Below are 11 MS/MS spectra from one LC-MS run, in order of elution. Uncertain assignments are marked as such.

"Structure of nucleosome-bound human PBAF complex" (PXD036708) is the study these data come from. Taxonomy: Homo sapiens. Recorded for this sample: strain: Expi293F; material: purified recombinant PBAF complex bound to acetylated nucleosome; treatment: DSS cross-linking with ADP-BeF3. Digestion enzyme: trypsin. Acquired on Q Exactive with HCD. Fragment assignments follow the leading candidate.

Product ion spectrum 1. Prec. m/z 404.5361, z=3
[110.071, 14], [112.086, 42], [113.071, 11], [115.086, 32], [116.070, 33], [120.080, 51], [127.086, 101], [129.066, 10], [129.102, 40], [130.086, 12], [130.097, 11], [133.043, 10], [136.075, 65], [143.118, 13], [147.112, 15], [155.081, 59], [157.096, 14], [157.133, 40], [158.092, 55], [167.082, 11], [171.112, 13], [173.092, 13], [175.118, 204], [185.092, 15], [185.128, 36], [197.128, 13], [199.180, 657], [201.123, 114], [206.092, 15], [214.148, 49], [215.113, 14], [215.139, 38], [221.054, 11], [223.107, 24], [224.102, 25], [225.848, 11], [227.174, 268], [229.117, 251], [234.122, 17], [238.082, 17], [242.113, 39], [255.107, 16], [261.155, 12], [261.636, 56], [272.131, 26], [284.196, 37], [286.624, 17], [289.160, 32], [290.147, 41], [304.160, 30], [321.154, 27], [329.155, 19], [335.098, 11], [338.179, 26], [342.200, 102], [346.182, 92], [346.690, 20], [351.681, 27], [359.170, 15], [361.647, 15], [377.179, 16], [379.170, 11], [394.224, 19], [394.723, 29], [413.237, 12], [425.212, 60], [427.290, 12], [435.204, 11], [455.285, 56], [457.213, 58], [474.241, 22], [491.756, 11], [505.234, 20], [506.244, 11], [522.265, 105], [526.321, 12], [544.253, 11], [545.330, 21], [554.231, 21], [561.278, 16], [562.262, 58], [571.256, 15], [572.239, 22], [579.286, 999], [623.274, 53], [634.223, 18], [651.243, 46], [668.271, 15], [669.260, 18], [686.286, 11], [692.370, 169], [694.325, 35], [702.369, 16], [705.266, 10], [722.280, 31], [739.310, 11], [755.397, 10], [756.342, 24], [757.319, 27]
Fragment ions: y1 +R = 175.118 | y2 +N = 289.160 | y3 +G = 346.182 | y4 +Q = 474.241 | y6 +N(-nh3)D = 686.286 | y7 +A = 757.319 | b2 +VE = 229.117 | b3 +I = 342.200 | b4 +I = 455.285 | b5 +A = 526.321 | y1-NH3 = 158.092 | y2-NH3 = 272.131 | y3-NH3 = 329.155 | y4-NH3 = 457.213 | y5-H2O = 571.256 | y5-NH3 = 572.239 | y5-NH3^2 = 286.624 | y6-H2O = 668.271 | y6-NH3 = 669.260 | y7-H2O = 739.310 | a2 = 201.123 | a4 = 427.290 | immonium R-NH3 = 112.086
Match: VEIIAN(-nh3)DQGNR
Probability correct: 40%
Runners-up: VEIIANDQ(-nh3)GNR [15%]; VEILANDQ(-nh3)GNR [15%]

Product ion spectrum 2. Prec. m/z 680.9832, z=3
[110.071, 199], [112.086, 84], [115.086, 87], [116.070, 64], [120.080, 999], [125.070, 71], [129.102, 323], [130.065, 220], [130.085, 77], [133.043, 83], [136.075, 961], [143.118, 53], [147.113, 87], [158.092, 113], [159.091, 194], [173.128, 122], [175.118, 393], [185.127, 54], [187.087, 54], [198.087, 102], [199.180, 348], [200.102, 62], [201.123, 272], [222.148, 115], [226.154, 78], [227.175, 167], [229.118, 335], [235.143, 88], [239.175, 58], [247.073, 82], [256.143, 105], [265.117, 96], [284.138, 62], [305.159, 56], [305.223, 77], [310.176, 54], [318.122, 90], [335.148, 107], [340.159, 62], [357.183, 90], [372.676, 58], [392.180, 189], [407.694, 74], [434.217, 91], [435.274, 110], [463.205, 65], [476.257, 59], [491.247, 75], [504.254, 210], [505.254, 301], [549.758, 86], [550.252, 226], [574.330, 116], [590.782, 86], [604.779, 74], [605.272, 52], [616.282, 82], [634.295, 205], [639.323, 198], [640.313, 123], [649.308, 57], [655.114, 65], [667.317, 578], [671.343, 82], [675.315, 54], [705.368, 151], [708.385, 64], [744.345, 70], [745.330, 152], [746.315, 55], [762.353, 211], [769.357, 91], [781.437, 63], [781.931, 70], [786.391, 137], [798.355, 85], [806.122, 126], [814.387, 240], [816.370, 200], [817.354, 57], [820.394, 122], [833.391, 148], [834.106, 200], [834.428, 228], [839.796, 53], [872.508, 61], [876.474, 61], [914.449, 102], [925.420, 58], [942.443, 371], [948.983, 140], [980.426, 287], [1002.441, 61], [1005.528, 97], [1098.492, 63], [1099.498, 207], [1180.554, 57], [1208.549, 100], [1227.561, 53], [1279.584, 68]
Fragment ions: no assignments
Match: unassigned

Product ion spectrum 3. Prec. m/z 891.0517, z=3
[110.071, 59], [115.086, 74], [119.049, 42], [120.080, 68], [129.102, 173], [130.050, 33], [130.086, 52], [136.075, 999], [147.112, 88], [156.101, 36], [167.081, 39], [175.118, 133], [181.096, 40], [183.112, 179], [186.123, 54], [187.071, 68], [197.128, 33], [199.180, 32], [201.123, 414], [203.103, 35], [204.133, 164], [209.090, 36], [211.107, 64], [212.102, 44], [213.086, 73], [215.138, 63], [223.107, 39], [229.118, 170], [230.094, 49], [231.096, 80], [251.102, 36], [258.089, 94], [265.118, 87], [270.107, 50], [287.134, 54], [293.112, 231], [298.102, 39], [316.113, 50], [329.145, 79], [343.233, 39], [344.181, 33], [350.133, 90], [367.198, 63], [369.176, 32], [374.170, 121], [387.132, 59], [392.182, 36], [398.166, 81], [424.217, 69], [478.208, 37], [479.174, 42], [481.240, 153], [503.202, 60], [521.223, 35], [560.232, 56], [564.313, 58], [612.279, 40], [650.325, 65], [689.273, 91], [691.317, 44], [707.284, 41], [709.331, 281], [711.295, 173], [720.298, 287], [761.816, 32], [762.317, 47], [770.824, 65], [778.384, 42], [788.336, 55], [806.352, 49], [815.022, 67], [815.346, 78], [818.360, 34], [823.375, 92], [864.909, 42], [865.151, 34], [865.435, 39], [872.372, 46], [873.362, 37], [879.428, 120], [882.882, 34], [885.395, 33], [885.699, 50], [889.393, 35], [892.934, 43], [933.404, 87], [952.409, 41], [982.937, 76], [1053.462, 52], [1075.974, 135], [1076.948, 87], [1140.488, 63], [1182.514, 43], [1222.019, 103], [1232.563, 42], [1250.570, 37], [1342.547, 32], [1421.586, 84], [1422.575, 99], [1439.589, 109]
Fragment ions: y1 +K = 147.112 | y2 +G = 204.133 | y3 +Y = 367.198 | y4 +G = 424.217 | y5 +G = 481.240 | y6 +M = 612.279 | y7 +P = 709.331 | y8 +N = 823.375 | y9 +E = 952.409 | y10 +T = 1053.462 | y11 +E = 1182.514 | y12 +C(cam) = 1342.547 | y13 +P = 1439.589 | y13^2 = 720.298 | y14^2 +T(-h2o) = 761.816 | y15^2 +L = 818.360 | y16^2 +E = 882.882 | y17^2 +T = 933.404 | y18^2 +V = 982.937 | y20^2 +GE = 1075.974 | y21^2 +E = 1140.488 | y22^2 +Y = 1222.019 | y22^3 = 815.022 | b2 +EV = 229.118 | b3 +Y = 392.182 | b4 +E = 521.223 | b6 +GE = 707.284 | b7 +V = 806.352 | b11 = 1232.563 | y1-H2O = 129.102 | y1-NH3 = 130.086 | y2-H2O = 186.123 | y13-H2O = 1421.586 | y13-NH3 = 1422.575 | y13-H2O^2 = 711.295 | b2-H2O = 211.107 | b3-H2O = 374.170 | b5-H2O = 560.232 | b6-H2O = 689.273 | b7-H2O = 788.336 | b8-H2O = 889.393 | a2 = 201.123 | internal T(-h2o)P = 181.096 | internal EG = 187.071 | internal LT(-h2o) = 197.128 | internal TE-CO = 203.103 | internal NP = 212.102 | internal TE-H2O = 213.086 | internal PC(cam)-CO = 230.094 | internal TE = 231.096 | internal PC(cam) = 258.089 | internal YE-CO = 265.118 | internal YE = 293.112 | internal EGE-H2O = 298.102 | internal EGE = 316.113 | internal TEL = 344.181 | internal YEG = 350.133 | internal PC(cam)E = 387.132 | internal YEGE = 479.174 | immonium Y = 136.075 | y14^2 iso1 = 762.317
Match: EVYEGEVTELT(-h2o)PC(cam)ETENPMGGYGK
Probability correct: 60%
Runners-up: EVYEGEVT(-h2o)ELTPC(cam)ETENPMGGYGK [15%]; EVYEGEVTE(-h2o)LTPC(cam)ETENPMGGYGK [15%]

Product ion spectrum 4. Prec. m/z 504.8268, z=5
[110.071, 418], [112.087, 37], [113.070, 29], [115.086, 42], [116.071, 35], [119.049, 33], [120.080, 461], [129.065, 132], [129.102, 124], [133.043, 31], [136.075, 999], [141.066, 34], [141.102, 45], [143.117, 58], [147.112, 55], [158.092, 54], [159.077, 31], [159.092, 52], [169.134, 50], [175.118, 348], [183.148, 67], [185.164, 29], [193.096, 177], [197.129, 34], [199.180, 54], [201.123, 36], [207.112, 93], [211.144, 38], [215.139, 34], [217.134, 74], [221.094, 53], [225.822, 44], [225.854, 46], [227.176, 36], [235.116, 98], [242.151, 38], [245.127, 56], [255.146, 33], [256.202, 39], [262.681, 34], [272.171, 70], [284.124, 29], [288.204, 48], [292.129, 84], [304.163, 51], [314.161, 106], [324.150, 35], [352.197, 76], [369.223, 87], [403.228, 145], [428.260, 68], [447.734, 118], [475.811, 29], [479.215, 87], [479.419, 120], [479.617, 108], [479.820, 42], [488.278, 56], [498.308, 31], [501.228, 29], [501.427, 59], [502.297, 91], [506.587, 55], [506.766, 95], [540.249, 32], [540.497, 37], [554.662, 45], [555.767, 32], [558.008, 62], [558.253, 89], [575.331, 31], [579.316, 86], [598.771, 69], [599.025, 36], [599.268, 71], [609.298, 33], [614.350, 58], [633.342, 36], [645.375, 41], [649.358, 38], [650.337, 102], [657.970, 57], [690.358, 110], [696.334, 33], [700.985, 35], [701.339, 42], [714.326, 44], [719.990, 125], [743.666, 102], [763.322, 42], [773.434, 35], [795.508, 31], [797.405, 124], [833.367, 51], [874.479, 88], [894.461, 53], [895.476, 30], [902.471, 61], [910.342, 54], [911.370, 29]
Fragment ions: no assignments
Match: not identified

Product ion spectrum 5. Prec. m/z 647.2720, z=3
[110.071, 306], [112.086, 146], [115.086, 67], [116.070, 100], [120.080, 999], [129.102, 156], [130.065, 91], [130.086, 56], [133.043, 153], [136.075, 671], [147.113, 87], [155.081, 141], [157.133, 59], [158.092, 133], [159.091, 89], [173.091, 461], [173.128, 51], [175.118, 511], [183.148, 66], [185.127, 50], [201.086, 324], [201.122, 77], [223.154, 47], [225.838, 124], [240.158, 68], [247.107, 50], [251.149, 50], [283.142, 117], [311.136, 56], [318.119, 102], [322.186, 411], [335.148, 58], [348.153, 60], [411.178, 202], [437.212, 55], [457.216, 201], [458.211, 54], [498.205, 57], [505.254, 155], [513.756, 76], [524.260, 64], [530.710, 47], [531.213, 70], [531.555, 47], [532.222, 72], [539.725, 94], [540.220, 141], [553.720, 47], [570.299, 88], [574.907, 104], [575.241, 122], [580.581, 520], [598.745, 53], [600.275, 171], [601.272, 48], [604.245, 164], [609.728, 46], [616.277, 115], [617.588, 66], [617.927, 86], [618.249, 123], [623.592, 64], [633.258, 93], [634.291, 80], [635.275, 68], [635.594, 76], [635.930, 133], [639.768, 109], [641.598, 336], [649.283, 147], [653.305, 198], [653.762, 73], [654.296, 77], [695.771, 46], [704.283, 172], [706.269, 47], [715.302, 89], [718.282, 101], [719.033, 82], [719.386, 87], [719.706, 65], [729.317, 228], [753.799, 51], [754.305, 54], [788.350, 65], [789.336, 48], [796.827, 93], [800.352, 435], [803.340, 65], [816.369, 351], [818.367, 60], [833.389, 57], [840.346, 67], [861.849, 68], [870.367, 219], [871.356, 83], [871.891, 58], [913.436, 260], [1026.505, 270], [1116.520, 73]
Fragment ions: no assignments
Match: none found

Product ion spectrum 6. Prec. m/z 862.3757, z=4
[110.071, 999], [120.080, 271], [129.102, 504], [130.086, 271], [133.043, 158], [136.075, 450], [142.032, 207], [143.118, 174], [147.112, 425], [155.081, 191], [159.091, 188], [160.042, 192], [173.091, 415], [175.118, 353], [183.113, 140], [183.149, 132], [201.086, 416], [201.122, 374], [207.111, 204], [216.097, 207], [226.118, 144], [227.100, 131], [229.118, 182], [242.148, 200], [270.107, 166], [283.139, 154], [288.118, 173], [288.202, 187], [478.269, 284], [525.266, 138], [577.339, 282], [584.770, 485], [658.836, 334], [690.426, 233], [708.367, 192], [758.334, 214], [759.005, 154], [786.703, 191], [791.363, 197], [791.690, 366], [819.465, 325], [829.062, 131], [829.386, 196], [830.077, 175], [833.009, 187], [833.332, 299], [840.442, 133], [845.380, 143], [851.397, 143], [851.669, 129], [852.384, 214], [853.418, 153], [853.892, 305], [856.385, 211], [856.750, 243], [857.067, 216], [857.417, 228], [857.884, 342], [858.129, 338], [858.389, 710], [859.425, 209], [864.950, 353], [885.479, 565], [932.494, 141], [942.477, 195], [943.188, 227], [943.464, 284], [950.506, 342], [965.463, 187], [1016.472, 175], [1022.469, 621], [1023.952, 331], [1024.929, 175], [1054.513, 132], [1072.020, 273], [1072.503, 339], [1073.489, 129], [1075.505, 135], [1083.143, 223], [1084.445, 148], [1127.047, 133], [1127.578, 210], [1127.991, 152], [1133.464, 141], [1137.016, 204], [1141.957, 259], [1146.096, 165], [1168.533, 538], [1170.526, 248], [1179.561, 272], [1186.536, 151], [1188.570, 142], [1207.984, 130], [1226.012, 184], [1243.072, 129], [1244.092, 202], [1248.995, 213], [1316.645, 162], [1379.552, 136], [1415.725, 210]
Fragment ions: y1 +K = 147.112 | y4 +SMI = 478.269 | y5 +V = 577.339 | y6 +L = 690.426 | y7 +E = 819.465 | y8 +M = 950.506 | b2 +AE = 201.086 | b3 +S = 288.118 | b19^2 = 1084.445 | b20^2 +D = 1141.957 | b22^2 +MT(-h2o) = 1248.995 | b22^3 = 833.009 | y1-H2O = 129.102 | y1-NH3 = 130.086 | y8-H2O = 932.494 | b3-H2O = 270.107 | b20-NH3^2 = 1133.464 | a2 = 173.091 | parent-H2O^4 = 857.884 | parent-NH3^4 = 858.129 | immonium H = 110.071 | immonium C(cam) = 133.043
Match: AESLIHC(cam)SQC(cam)ENSGHPSC(cam)LDMT(-h2o)MELVSMIK
Probability correct: 20%
Runners-up: AESLIHC(cam)SQC(cam)ENSGHPSC(cam)LD(-h2o)MTMELVSMIK [5%]

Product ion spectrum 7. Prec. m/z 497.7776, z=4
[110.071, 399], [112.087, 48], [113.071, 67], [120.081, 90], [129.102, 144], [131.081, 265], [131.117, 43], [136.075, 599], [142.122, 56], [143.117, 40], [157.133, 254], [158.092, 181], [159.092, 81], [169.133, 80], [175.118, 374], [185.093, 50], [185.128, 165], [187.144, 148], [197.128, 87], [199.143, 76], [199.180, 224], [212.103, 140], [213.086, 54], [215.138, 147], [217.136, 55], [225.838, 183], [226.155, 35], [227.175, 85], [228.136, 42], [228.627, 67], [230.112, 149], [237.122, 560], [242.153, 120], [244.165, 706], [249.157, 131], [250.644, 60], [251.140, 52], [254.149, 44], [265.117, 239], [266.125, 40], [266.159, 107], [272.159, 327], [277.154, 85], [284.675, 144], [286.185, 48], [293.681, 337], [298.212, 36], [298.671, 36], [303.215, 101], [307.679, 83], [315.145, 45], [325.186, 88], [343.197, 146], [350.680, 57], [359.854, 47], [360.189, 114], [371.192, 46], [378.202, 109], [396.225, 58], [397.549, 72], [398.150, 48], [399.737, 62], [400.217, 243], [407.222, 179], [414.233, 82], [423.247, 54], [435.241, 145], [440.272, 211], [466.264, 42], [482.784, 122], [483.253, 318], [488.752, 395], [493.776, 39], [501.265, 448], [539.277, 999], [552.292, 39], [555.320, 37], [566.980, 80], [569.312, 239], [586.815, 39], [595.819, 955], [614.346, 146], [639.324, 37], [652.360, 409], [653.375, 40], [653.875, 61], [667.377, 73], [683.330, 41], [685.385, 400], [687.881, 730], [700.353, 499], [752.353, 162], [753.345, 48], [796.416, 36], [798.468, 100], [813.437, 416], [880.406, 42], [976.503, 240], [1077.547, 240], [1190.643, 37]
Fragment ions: y1 +R = 175.118 | y2 +K = 303.215 | y3 +H = 440.272 | y4 +E = 569.312 | y5 +M = 700.353 | y5^2 = 350.680 | y6 +L = 813.437 | y6^2 = 407.222 | y7 +Y = 976.503 | y7^2 = 488.752 | y8 +T = 1077.547 | y8^2 = 539.277 | y8^3 = 359.854 | y9^2 +I = 595.819 | y9^3 = 397.549 | y10^2 +L = 652.360 | y10^3 = 435.241 | y11^2 +A = 687.881 | b2 +(cam)-TI = 272.159 | b3 +Q = 400.217 | b4 +T = 501.265 | b5 +I = 614.346 | b6 +A = 685.385 | b7 +L = 798.468 | y1-NH3 = 158.092 | y2-NH3 = 286.185 | y3-NH3 = 423.247 | y4-NH3 = 552.292 | y5-NH3 = 683.330 | y6-NH3 = 796.416 | y9-H2O^2 = 586.815 | b2-H2O = 254.149 | b4-H2O = 483.253 | b6-H2O = 667.377 | a1 = 131.081 | a2 = 244.165 | internal IA-CO = 157.133 | internal IA = 185.128 | internal TI-CO = 187.144 | internal TI-H2O = 197.128 | internal LI-CO = 199.180 | internal QT-H2O = 212.103 | internal TI = 215.138 | internal LI = 227.175 | internal QT = 230.112 | internal TY-CO = 237.122 | internal YL-CO = 249.157 | internal TY = 265.117 | internal HK = 266.159 | internal YL = 277.154 | internal IAL = 298.212 | internal IQT-H2O = 325.186 | internal IQT = 343.197 | internal ITY-H2O = 360.189 | internal ITY = 378.202 | internal MEH = 398.150 | internal QTIA = 414.233 | immonium H = 110.071 | immonium R-NH3 = 112.087 | immonium Y = 136.075
Match: (cam)-TIQTIALITYLMEHKR
Probability correct: 50%
Runners-up: none

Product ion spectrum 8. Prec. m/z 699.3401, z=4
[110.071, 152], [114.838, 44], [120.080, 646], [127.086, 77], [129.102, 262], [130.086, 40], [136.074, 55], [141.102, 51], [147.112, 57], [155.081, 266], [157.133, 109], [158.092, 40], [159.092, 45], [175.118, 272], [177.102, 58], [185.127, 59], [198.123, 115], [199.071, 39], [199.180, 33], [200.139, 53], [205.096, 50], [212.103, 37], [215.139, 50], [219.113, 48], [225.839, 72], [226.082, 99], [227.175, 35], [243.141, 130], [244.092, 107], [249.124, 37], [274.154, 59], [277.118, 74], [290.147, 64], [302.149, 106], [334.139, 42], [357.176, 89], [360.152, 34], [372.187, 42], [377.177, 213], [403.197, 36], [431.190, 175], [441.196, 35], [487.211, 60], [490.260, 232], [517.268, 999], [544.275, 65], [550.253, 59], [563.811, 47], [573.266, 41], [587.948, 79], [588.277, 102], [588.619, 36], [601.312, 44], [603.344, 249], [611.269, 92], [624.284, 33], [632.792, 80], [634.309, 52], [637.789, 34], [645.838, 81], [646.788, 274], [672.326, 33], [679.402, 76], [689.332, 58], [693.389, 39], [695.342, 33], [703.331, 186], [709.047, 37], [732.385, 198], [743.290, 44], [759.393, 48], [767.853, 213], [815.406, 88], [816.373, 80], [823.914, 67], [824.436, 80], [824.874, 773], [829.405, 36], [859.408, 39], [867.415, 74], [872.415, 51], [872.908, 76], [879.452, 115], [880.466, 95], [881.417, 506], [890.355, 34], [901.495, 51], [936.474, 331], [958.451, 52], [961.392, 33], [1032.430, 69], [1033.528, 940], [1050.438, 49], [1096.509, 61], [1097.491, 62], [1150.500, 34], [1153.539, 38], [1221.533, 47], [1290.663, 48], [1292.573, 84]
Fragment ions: y1 +R = 175.118 | y2 +D = 290.147 | y3 +S = 377.177 | y4 +L = 490.260 | y5 +L = 603.344 | y6 +E = 732.385 | y7 +F = 879.452 | y8 +G = 936.474 | y9 +P = 1033.528 | y9^2 = 517.268 | b2 +GK(cam) = 243.141 | b3 +E = 372.187 | b4 +D = 487.211 | b6 +GK = 672.326 | b10 = 1150.500 | b11 +A = 1221.533 | b11^2 = 611.269 | b12 +A = 1292.573 | b12^2 = 646.788 | b13^2 +I = 703.331 | b14^2 +E = 767.853 | b15^2 +N = 824.874 | b15^3 = 550.253 | b16^2 +L = 881.417 | b16^3 = 587.948 | b18^2 +PG = 958.451 | b20^2 +FE = 1096.509 | y1-NH3 = 158.092 | y3-NH3 = 360.152 | b12-H2O^2 = 637.789 | b16-H2O^2 = 872.415 | b16-NH3^2 = 872.908 | internal PG-CO = 127.086 | internal PG = 155.081 | internal AI-CO = 157.133 | internal GF-CO = 177.102 | internal AI = 185.127 | internal LL-CO = 199.180 | internal GF = 205.096 | internal FA = 219.113 | internal EN-H2O = 226.082 | internal LL = 227.175 | internal EN = 244.092 | internal EF-CO = 249.124 | internal EF = 277.118 | internal PGF = 302.149 | internal GFE = 334.139 | internal IEN = 357.176 | internal PGFE = 431.190 | internal PGFEL = 544.275 | immonium F = 120.080
Match: GK(cam)EDGKDSEFAAIENLPGFELLSDR
Probability correct: 45%
Runners-up: (cam)-GKEDGKDSEFAAIENLPGFELLSDR [25%]

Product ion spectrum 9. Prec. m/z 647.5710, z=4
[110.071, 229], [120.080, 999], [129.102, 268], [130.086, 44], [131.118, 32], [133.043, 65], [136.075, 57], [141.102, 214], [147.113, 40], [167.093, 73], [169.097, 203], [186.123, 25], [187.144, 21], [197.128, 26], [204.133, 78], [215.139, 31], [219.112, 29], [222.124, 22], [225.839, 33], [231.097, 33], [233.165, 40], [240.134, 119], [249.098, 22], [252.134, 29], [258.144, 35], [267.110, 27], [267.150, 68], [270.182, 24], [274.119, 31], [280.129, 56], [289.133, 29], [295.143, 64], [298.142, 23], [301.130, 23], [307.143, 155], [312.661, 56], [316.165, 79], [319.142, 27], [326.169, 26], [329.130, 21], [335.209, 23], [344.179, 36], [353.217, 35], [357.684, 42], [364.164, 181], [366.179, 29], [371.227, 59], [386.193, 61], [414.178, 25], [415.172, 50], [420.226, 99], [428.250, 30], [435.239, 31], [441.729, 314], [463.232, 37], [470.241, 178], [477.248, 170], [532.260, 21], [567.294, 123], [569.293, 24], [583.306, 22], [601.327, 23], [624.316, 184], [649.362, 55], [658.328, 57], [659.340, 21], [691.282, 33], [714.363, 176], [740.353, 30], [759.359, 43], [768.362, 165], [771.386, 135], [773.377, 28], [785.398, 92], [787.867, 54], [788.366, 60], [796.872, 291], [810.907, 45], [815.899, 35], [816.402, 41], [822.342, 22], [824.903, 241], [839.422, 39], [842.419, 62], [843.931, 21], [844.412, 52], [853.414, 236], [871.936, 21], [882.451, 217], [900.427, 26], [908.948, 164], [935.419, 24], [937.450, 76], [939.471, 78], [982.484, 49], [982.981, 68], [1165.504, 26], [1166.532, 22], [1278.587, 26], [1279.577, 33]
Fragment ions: no assignments
Match: unassigned

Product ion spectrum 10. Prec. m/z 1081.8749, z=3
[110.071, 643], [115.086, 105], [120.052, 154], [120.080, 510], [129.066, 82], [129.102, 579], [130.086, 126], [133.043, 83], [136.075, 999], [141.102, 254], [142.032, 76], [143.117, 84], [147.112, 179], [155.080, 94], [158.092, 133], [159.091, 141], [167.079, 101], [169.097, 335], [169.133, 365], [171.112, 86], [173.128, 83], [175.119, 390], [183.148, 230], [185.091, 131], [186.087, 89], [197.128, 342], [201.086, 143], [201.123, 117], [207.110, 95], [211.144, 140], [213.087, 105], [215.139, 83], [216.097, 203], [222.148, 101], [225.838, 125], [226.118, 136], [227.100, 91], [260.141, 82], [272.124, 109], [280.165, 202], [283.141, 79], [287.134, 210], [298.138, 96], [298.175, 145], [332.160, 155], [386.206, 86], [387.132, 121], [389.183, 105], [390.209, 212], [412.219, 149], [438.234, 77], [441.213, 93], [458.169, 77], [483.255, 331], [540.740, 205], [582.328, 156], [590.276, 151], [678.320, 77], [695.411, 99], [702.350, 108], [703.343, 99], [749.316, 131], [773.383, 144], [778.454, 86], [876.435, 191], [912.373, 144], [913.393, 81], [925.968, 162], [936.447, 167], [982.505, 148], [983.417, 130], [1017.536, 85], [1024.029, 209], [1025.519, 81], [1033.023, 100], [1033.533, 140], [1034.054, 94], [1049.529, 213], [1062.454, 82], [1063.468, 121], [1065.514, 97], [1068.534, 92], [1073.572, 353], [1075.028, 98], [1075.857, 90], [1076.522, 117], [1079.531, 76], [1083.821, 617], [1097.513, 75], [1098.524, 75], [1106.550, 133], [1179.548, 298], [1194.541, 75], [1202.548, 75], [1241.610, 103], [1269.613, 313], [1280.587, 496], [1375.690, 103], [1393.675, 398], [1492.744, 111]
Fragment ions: y1 +R = 175.119 | y3 +SQ = 390.209 | y6 +FN(-nh3)D = 749.316 | y7 +Y = 912.373 | y8 +A = 983.417 | y9^2 +P = 540.740 | y10 +V = 1179.548 | y10^2 = 590.276 | y11 +T = 1280.587 | y12 +I = 1393.675 | y13 +V = 1492.744 | b2 +MK = 260.141 | b3 +E = 389.183 | b6 +IAE = 702.350 | b7 +A = 773.383 | b8 +Y = 936.447 | b9 +L = 1049.529 | b10 +G = 1106.550 | b11 +Y = 1269.613 | b16^2 = 876.435 | b17^2 +V = 925.968 | b18^2 +I = 982.505 | b19^2 +T = 1033.023 | y1-NH3 = 158.092 | y9-H2O = 1062.454 | b19-H2O^2 = 1024.029 | b20-H2O^2 = 1073.572 | parent-H2O^3 = 1075.857 | internal PA-CO = 141.102 | internal LG-CO = 143.117 | internal PA = 169.097 | internal PV-CO = 169.133 | internal LG = 171.112 | internal VT-CO = 173.128 | internal NA = 186.087 | internal PV = 197.128 | internal AE = 201.086 | internal VT = 201.123 | internal IT = 215.139 | internal TN = 216.097 | internal AEA = 272.124 | internal PVT-H2O = 280.165 | internal TNA = 287.134 | internal PVT = 298.175 | internal PAY = 332.160 | internal PVTN = 412.219 | internal PVTNA = 483.255 | immonium F = 120.080 | immonium Y = 136.075 | b19^2 iso1 = 1033.533
Match: MKEIAEAYLGYPVTNAVITVPAYFN(-nh3)DSQR
Probability correct: 35%
Runners-up: none

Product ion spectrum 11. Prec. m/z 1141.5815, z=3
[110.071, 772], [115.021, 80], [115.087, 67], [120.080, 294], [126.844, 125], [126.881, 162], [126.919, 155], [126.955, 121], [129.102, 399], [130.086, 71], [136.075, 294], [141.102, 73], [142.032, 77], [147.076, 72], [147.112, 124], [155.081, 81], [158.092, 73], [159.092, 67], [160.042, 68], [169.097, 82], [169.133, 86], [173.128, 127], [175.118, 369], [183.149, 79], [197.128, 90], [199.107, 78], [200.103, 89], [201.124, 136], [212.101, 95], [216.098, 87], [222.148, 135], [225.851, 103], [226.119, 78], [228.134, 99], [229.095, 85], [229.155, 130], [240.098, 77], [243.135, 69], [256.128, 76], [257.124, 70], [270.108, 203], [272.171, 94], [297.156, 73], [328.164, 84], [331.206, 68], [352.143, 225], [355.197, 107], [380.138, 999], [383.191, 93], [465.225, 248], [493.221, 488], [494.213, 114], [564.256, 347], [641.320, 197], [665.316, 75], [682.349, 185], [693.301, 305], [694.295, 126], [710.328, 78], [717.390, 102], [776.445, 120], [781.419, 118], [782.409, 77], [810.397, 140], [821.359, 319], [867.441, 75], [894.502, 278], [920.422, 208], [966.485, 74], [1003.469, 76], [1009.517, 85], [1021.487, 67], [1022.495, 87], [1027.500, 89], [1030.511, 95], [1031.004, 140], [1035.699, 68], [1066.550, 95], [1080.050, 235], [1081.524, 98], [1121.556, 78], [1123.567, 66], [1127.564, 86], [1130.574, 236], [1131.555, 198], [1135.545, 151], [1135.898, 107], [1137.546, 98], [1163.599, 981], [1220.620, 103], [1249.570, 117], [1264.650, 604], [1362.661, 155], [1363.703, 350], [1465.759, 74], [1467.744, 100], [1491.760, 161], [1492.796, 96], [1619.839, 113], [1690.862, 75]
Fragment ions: y1 +R = 175.118 | y3 +GV = 331.206 | y6 +STY = 682.349 | y7 +V = 781.419 | y8 +I = 894.502 | y9 +D = 1009.517 | y10 +G = 1066.550 | y11 +P = 1163.599 | y12 +T = 1264.650 | y13 +V = 1363.703 | y14 +Q = 1491.760 | y15 +Q = 1619.839 | y16 +A = 1690.862 | y27^2 = 1465.759 | b3 +(pyro)-EMH = 380.138 | b4 +L = 493.221 | b5 +A = 564.256 | b6 +E = 693.301 | b7 +Q = 821.359 | b8 +V = 920.422 | b9 +T = 1021.487 | b11 +NN = 1249.570 | b12 +L = 1362.661 | b14^2 +KE = 810.397 | b17^2 +LAQ = 966.485 | b18^2 +Q = 1030.511 | b19^2 +V = 1080.050 | b20^2 +T = 1130.574 | y1-NH3 = 158.092 | y6-NH3 = 665.316 | b9-H2O = 1003.469 | b20-H2O^2 = 1121.556 | a3 = 352.143 | a4 = 465.225 | parent-NH3^3 = 1135.898 | internal PG = 155.081 | internal VT-CO = 173.128 | internal TP = 199.107 | internal AQ = 200.103 | internal VT = 201.124 | internal TN = 216.098 | internal QV = 228.134 | internal EL = 243.135 | internal TPG = 256.128 | internal QQ = 257.124 | internal PGD = 270.108 | internal VTPG = 355.197 | internal PGDI = 383.191 | immonium H = 110.071 | immonium Y = 136.075 | b18^2 iso1 = 1031.004
Match: (pyro)-EMHLAEQVTNNLKELAQQVTPGDIVSTYGVR
Probability correct: 70%
Runners-up: none